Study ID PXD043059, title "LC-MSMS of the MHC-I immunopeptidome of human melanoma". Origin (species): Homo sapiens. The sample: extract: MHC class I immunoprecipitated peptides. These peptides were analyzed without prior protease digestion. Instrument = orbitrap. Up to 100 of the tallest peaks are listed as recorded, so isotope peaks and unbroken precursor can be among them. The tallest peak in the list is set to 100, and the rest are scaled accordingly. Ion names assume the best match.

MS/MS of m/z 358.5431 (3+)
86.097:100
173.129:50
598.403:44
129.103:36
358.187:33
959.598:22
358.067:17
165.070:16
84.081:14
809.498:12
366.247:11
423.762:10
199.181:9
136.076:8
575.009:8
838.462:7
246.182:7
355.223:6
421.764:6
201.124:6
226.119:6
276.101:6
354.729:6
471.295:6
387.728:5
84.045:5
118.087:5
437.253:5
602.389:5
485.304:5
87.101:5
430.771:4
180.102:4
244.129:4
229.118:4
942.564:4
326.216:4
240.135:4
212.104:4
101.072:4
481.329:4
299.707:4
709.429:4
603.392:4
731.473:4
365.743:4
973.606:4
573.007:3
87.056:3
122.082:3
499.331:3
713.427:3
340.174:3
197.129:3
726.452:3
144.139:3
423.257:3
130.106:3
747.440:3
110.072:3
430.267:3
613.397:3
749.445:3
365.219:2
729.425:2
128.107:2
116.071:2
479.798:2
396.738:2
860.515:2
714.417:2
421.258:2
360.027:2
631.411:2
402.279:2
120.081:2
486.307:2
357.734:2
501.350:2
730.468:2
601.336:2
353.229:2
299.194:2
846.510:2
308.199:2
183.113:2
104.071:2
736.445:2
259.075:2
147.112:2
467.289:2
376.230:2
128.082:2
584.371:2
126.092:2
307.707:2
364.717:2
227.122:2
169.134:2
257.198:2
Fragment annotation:
86.10: Imm-L/I
173.13: a(2)
598.40: y(5)
84.08: Imm-K-NH3
809.50: y(7)-CH4SO
246.18: y(2)
355.22: y(6)-NH3++
201.12: b(2)
84.05: Imm-Q-NH3
118.09: y(1)
437.25: y(7)++
87.10: Imm-L/I M+1
101.07: Imm-Q
481.33: internal PVRK
299.71: y(5)++
709.43: y(6)-NH3
726.45: y(6)
402.28: y(3)
501.35: y(4)
353.23: internal PVR
183.11: b(2)-H2O
Shortlist:
- SLM[Oxidation]QPVRKV - 99%
Chemical formula: C46H84N14O13S
Precursor mass error: +1.1 ppm
Bond coverage: 7 of 8
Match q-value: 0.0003
Neutral mass: 1072.607 Da